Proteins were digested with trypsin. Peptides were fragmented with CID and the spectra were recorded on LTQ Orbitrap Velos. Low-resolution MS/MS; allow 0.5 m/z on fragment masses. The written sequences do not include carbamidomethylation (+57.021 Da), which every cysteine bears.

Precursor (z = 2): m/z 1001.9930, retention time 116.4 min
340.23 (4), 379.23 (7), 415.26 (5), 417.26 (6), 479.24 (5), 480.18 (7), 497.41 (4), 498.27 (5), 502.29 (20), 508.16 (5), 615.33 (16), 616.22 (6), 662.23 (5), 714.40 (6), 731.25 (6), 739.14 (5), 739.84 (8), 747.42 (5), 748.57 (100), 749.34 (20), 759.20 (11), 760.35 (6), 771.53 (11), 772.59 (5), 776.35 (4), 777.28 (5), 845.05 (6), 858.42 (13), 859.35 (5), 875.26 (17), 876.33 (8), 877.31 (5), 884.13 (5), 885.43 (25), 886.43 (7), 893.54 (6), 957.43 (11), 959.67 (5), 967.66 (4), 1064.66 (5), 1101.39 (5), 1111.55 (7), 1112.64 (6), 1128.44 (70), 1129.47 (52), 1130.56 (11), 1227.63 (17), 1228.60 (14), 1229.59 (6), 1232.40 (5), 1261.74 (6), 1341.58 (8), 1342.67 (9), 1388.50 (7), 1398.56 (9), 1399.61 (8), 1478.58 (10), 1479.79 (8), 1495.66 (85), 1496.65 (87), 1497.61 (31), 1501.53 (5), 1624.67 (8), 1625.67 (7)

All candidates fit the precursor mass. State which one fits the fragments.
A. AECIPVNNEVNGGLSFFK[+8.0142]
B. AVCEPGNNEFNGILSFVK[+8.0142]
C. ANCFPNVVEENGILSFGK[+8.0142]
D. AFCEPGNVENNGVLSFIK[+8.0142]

Choose D, AFCEPGNVENNGVLSFIK[+8.0142].

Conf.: very high, 99%
Peak assignments: 415.26 y3, 480.18 a4, 502.29 y4, 508.16 b4, 615.33 y5, 616.22 y5 isotope, 662.23 b6, 714.40 y6, 739.84 y14-H2O^2+ or y14-NH3^2+, 748.57 y14^2+, 759.20 b7-NH3, 760.35 b7-NH3 isotope, 771.53 y7, 772.59 y7 isotope, 776.35 b7, 875.26 b8, 876.33 b8 isotope, 885.43 y8, 886.43 y8 isotope, 957.43 y17-H2O^2+, 1101.39 b10-NH3, 1111.55 y10-NH3, 1112.64 y10-NH3 isotope, 1128.44 y10, 1129.47 y10 isotope, 1227.63 y11, 1228.60 y11 isotope, 1232.40 b11, 1341.58 y12, 1388.50 b13, 1398.56 y13, 1399.61 y13 isotope, 1478.58 y14-NH3, 1495.66 y14, 1496.65 y14 isotope, 1501.53 b14, 1624.67 y15, 1625.67 y15 isotope